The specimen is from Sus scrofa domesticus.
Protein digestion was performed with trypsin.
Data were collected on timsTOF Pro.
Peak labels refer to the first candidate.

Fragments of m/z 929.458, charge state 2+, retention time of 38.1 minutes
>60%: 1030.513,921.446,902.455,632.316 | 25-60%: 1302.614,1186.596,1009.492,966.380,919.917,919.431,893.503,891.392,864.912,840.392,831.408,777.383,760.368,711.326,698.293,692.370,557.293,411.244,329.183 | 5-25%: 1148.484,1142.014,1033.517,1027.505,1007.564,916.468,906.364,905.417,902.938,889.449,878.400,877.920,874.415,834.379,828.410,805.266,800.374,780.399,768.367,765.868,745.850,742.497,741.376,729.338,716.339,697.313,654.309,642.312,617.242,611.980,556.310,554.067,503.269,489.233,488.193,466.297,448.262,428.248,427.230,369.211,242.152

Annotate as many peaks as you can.
242.152 → b2
329.183 → b3
428.248 → b4
503.269 → y4
557.293 → b5
632.316 → y5
642.312 → y12-H2O^2
654.309 → b6-H2O
711.326 → b7-H2O
729.338 → b7
760.368 → y6
800.374 → y15-NH3^2
828.410 → b8
831.408 → y7
902.455 → y8
1009.492 → b10-H2O
1027.505 → b10
1030.513 → y9
1186.596 → y11

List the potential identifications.
LQSVEDGVQAAQEAWAR (very strong, 99%)

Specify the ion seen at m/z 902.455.
The signal at m/z 902.455 is annotated y8: the last 8 residues (AAQEAWAR), charge 1+.

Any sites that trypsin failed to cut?
No, none.

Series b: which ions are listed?
b2, b3, b4, b5, b7, b8 and b10.

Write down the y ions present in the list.
y4, y5, y6, y7, y8, y9 and y11.